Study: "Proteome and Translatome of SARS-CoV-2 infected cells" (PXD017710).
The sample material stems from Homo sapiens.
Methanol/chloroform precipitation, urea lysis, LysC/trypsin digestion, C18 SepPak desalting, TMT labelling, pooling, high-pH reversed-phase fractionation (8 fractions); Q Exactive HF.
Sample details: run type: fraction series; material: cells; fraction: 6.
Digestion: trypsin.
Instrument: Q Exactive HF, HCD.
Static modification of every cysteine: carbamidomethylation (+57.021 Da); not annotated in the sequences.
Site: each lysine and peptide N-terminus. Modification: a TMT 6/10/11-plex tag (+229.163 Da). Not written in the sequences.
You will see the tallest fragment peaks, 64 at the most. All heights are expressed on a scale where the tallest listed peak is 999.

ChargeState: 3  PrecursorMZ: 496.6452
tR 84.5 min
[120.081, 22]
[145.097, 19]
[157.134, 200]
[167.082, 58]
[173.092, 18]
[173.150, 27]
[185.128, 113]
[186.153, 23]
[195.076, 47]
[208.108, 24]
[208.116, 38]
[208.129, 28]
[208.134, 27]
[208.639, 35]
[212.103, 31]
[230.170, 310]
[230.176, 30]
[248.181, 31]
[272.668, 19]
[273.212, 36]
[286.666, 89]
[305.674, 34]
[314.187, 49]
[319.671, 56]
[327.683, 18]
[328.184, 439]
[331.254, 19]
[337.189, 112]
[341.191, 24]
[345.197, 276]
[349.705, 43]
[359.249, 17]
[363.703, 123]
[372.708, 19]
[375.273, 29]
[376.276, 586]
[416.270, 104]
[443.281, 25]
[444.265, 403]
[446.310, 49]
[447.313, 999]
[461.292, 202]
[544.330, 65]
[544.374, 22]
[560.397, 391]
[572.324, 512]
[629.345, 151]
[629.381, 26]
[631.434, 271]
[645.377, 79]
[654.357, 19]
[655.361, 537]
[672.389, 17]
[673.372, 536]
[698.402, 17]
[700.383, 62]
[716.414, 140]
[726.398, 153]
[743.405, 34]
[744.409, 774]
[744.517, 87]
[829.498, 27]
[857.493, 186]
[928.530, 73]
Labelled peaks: 376.28 is y1 | 447.31 is y2 | 560.40 is y3 | 631.43 is y4 | 744.52 is y5 | 345.20 is b1 | 444.27 is b2 | 572.32 is b3 | 673.37 is b4 | 744.41 is b5 | 857.49 is b6 | 928.53 is b7 | 359.25 is y1-NH3 | 655.36 is b4-H2O | 726.40 is b5-H2O | 416.27 is a2 | 544.33 is a3 | 645.38 is a4 | 716.41 is a5 | 829.50 is a6 | 145.10 is internal TA-CO | 157.13 is internal AL-CO | 173.09 is internal TA | 185.13 is internal AL | 230.17 is tag ion
Rank 1: DVQTALALAK
Confidence in the match: secure, 99%
Chemical formula: C61[13C]8H120N14[15N]2O19
Mass error: +0.9 ppm
Share of listed intensity explained: 76%
Bonds covered: 9 of 9
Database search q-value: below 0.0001
Protein: 3-hydroxyacyl-CoA dehydrogenase type-2 (HSD17B10, Q99714)
Position in protein: 70-79
Taxon: Homo sapiens
Precursor neutral mass: 1486.914 Da
Order taken from the database: none